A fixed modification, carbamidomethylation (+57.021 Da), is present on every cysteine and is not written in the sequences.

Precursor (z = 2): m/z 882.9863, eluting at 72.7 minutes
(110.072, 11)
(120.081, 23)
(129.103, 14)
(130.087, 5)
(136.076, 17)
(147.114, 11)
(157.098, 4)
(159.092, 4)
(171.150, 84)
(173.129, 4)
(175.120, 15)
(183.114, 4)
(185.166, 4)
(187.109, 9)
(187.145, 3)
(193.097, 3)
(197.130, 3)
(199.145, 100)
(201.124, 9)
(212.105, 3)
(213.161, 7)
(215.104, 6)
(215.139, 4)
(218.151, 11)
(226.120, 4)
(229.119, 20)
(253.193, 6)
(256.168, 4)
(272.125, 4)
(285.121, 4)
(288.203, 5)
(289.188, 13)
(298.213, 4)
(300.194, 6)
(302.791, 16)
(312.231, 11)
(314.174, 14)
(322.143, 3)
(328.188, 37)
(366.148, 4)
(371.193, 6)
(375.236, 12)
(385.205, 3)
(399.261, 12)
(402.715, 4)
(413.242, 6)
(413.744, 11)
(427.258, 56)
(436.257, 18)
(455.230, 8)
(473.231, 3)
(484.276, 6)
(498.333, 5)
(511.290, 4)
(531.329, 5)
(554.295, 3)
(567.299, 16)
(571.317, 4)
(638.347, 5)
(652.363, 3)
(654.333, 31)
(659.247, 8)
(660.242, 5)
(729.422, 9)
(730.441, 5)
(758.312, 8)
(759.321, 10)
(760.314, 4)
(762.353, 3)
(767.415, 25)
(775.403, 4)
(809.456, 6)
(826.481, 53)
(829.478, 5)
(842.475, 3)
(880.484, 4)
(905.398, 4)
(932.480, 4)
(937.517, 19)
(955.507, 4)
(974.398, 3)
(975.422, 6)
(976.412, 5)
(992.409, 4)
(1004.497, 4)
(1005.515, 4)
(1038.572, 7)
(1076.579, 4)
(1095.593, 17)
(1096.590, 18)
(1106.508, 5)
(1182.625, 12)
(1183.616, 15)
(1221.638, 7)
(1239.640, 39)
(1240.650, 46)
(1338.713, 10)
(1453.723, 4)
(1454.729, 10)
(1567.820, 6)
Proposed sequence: VVLDVGSGTGILSMFAAK
Match probability: 0.99
Modified residues: none | Share of listed intensity explained: 63% | Cleavages seen: 15 of 17 | Observed mass: 1763.958 Da | Stretches of unproven order: G10-I11
Explained peaks: 199.145 b2, 171.150 a2, 427.258 b4, 1240.650 y13 M+1, 1239.640 y13, 328.188 VLD internal, 654.333 y6, 767.415 y7, 120.081 immonium F, 229.119 LD internal, 937.517 y9, 1096.590 y11 M+1, 436.257 y4, 1095.593 y11, 567.299 y5, 129.103 y1-H2O, 289.188 y3, 399.261 a4, 1182.625 y12, 147.114 y1, 218.151 y2, 312.231 b3, 1338.713 y14, 187.109 DV-CO internal, 201.124 y2-NH3, 1038.572 y10, 1221.638 y13-H2O, 213.161 VL internal, 215.104 DV internal, 130.087 y1-NH3, 1453.723 y15, 185.166 VL-CO internal, 272.125 DVG internal, 157.098 VG internal, 366.148 SMF internal, 775.403 y16-NH3 2+, 652.363 b7-H2O

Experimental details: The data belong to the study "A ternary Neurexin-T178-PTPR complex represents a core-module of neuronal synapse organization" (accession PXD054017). Organisms in this study: Mus musculus and Rattus norvegicus. Digestion was done with trypsin. Dissociation method: HCD.